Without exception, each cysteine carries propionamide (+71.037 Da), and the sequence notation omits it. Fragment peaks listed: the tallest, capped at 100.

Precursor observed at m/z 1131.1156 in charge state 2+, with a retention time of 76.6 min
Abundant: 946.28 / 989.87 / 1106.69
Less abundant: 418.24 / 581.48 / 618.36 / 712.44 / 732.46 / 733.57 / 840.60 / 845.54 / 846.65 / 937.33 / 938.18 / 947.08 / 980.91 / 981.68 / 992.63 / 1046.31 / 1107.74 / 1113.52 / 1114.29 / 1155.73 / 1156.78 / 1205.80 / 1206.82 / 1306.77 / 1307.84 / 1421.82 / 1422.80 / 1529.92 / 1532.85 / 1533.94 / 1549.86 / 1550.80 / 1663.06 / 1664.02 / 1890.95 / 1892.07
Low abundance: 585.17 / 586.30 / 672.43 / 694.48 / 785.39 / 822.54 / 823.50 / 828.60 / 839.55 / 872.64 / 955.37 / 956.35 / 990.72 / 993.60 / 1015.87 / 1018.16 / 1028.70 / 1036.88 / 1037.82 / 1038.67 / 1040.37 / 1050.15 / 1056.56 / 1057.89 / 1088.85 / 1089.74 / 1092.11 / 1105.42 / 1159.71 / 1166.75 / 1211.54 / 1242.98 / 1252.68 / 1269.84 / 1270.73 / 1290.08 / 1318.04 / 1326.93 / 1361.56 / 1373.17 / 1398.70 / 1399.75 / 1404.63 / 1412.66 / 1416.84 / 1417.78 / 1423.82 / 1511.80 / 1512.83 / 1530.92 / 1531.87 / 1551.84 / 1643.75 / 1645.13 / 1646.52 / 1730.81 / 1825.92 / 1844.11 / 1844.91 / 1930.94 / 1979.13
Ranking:
* GLLSPMLQDTVNFINSLSLAK (confidence 99%)
PTMs: none | Elemental formula: C101H169N25O31S | Monoisotopic mass: 2260.2137 Da | Precursor mass error: +1.3 ppm | Matched intensity: 78% | Neutral mass: 2260.217 Da
What each peak is: y4 at 418.24, y6 +SL at 618.36, y7 +N at 732.46, y8 +I at 845.54, y9 +F at 992.63, y10 +N at 1106.69, y11 +V at 1205.80, y12 +T at 1306.77, y13 +D at 1421.82, y14 +Q at 1549.86, y15 +L at 1663.06, y17 +PM at 1890.95, y17++ at 946.28, y18++ +S at 989.87, b7 at 712.44, b8 +Q at 840.60, b10 +DT at 1056.56, b11 +V at 1155.73, b13 +NF at 1416.84, b14 +I at 1529.92, b15 +N at 1643.75, b16 +S at 1730.81, b17 +L at 1844.11, b18 +S at 1930.94, y8-NH3 at 828.60, y14-H2O at 1531.87, y14-NH3 at 1532.85, b6-H2O at 581.48, b7-H2O at 694.48, b8-H2O at 822.54, b8-NH3 at 823.50, b12-NH3 at 1252.68, b13-H2O at 1398.70, b13-NH3 at 1399.75, b14-H2O at 1511.80, b14-NH3 at 1512.83, b17-H2O at 1825.92, y17-H2O++ or b9-H2O at 937.33, y7 M+1 at 733.57, y8 M+1 at 846.65, y9 M+1 at 993.60, y10 M+1 at 1107.74, b11 M+1 at 1156.78, y12 M+1 at 1307.84, b13 M+1 at 1417.78, y13 M+1 at 1422.80, b14 M+1 at 1530.92, y14-NH3 M+1 at 1533.94, y14 M+1 at 1550.80, y15 M+1 at 1664.02, y17 M+1 at 1892.07

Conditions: Proteolysis was carried out with trypsin. Acquisition: CID on LTQ Orbitrap Velos. Fragment masses are of low resolution, good to about 0.5 m/z.